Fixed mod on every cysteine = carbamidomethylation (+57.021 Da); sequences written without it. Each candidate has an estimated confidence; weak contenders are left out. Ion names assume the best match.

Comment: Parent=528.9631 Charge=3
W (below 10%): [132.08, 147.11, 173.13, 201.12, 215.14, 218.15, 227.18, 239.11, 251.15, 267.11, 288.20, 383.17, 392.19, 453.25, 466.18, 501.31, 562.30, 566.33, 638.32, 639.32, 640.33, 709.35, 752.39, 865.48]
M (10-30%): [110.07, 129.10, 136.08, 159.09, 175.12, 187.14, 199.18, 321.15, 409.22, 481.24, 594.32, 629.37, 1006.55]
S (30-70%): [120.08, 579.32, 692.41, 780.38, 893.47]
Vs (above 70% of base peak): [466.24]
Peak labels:
m/z 175.12: y1+ +R
m/z 409.22: y3+ +AY
m/z 466.24: y4+ +G
m/z 579.32: y5+ +L
m/z 692.41: y6+ +L
m/z 215.14: b2+ +TL
m/z 481.24: b4+ +EH
m/z 594.32: b5+ +I
m/z 709.35: b6+ +N(+0.98)
m/z 780.38: b7+ +A
m/z 893.47: b8+ +I
m/z 1006.55: b9+ +L
m/z 321.15: y2-NH3+
m/z 392.19: y3-NH3+
m/z 562.30: y5-NH3+
m/z 187.14: a2+
m/z 453.25: a4+
m/z 566.33: a5+
m/z 752.39: a7+
m/z 865.48: a8+
m/z 199.18: int(IL-CO)
m/z 227.18: int(IL)
m/z 239.11: int(EH-CO)
m/z 251.15: int(HI)
m/z 267.11: int(EH)
m/z 110.07: imm H
m/z 136.08: imm Y
Sequence: TLEHIN(+0.98)AILLGAYR, 99%
PTMs: deamidation on N6 | Elemental formula: C72H117N19O21 | Monoisotopic mass: 1583.8671 Da | Mass error: +0.2 ppm | Bond coverage: 10 of 13 | Order not shown by the fragments: T1-L2, E3-H4, A12-Y13

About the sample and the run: The enzyme used for digestion was trypsin. Tandem mass spectra were obtained on Q Exactive Plus.